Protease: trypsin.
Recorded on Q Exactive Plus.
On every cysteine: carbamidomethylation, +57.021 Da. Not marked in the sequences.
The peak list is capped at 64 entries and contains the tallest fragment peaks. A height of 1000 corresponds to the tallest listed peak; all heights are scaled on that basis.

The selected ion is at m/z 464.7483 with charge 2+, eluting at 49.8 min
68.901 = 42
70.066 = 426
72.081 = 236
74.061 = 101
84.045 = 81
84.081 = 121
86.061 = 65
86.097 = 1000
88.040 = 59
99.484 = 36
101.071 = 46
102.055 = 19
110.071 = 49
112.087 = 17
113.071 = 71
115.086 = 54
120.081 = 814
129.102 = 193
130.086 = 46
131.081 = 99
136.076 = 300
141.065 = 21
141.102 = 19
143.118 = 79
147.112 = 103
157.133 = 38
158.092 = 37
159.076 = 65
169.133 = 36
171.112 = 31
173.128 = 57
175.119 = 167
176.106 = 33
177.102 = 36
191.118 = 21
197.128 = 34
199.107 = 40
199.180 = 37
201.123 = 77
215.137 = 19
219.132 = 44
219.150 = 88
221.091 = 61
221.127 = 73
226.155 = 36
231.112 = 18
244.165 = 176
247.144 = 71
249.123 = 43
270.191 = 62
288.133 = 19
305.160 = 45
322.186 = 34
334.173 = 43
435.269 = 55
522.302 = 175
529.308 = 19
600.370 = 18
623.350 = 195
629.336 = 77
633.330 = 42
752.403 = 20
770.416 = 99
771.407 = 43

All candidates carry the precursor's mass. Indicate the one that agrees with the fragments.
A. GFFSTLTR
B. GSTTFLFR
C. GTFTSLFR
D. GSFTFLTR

Answer: C, GTFTSLFR.

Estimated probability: 99%
Labelled peaks: y1 175.119, y2 322.186, y3 435.269, y4 522.302, y5 623.350, y6 770.416, b2 159.076, y1-17 158.092, y2-17 305.160, y6-18 752.403, b2-18 141.065, b3-18 288.133, a2 131.081, internal SL-28 173.128, internal SL 201.123, internal TF-28 221.127, internal TF-18 231.112, internal TF 249.123, imm T 74.061, imm L/I 86.097, imm R-17 112.087, imm F 120.081